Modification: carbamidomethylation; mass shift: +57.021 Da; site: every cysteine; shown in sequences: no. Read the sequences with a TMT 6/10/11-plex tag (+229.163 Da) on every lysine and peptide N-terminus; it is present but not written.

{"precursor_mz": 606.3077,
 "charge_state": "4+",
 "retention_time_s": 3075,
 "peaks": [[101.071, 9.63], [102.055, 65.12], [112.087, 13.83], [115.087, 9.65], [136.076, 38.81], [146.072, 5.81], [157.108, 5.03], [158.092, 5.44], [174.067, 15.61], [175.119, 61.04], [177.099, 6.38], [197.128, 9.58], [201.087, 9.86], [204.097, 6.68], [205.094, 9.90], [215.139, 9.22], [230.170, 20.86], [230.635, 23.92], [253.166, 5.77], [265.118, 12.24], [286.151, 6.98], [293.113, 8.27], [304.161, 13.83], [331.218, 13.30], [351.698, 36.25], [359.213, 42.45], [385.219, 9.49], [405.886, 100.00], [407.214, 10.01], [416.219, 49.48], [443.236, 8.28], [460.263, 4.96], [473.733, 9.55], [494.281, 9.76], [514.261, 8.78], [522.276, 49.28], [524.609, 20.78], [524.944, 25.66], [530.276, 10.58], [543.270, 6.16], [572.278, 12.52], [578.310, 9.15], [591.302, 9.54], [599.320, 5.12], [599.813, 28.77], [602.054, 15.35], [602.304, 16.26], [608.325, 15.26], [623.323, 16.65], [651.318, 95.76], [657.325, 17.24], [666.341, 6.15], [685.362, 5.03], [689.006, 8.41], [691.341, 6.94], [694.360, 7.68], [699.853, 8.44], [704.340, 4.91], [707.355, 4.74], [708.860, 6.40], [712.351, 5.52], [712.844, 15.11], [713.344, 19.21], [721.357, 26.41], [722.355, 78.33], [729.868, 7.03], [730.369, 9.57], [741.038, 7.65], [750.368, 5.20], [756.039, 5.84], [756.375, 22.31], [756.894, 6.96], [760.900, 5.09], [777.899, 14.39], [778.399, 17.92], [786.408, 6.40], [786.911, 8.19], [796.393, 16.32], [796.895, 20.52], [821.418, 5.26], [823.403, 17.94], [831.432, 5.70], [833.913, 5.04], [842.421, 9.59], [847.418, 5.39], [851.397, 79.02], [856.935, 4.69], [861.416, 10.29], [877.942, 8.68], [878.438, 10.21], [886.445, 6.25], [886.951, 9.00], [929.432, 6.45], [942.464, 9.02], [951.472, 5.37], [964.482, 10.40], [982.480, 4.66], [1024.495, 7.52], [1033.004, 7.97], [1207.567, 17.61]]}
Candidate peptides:
1. EYEAEIQDLRDELERER: very high, 99%
PTMs: only the fixed ones | Chemical formula: C99[13C]4H165N28[15N]O38 | Monoisotopic mass: 2421.1975 Da | Mass error: +1.7 ppm | Explained intensity: 82% | Backbone bonds with an ion: 13 of 16 | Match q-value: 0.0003 | Protein: GTPase IMAP family member 4 (Gimap4, Q8K3K9) | Protein's organism: Rattus norvegicus | Measured neutral mass: 2421.202 Da | Order not fixed by the main ion series: Q7-D8, L9-R10, L13-E14
Fragment ions: 405.886 [y9(3+)], 651.318 [b3], 851.397 [b5], 722.355 [b4], 102.055 [imm. E], 175.119 [y1], 416.219 [y6(2+)], 522.276 [b2], 359.213 [b1], 136.076 [imm. Y], 351.698 [y5(2+)], 599.813 [y9-17(2+)], 721.357 [y11-17(2+)], 524.944 [y12(3+) 13C], 230.635 [y3(2+)], 230.170 [intact tag], 524.609 [y12(3+)], 796.895 [b11(2+) 13C], 823.403 [a5], 778.399 [y12-17(2+) 13C], 1207.567 [b8], 657.325 [y10-17(2+)], 623.323 [a3], 796.393 [b11(2+)], 602.304 [precursor-17(4+) 13C], 602.054 [precursor-17(4+)], 608.325 [y9(2+)], 777.899 [y12-17(2+)], 112.087 [imm. R-17], 304.161 [y2], 331.218 [a1], 572.278 [y4-17], 265.118 [internal-YE-28], 964.482 [b6], 878.438 [y14-17(2+) 13C], 407.214 [y6-18(2+)], 201.087 [internal-EA], 494.281 [a2], 101.071 [imm. Q], 842.421 [y13-17(2+)], 730.369 [b10-17(2+)], 473.733 [y7(2+)], 591.302 [y14(3+)], 385.219 [internal-DLR], 942.464 [y15-17(2+)], 886.951 [y14(2+) 13C], 514.261 [internal-LRDE], 877.942 [y14-17(2+)], 443.236 [y3-17], 293.113 [internal-YE], 786.911 [y12(2+) 13C], 694.360 [a4], 729.868 [y11(2+)], 286.151 [y2-18], 929.432 [y7-17], 786.408 [y12(2+)], 886.445 [y14(2+)], 543.270 [y8-17(2+)], 831.432 [y6], 158.092 [y1-17], 599.320 [y9-18(2+)], 157.108 [y1-18], 685.362 [y5-17], 460.263 [y3], 704.340 [b4-18]

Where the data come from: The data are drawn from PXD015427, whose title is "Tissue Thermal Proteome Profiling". Sample species: Rattus norvegicus. Peptides were produced with trypsin as the protease. Instrument: Q Exactive, HCD.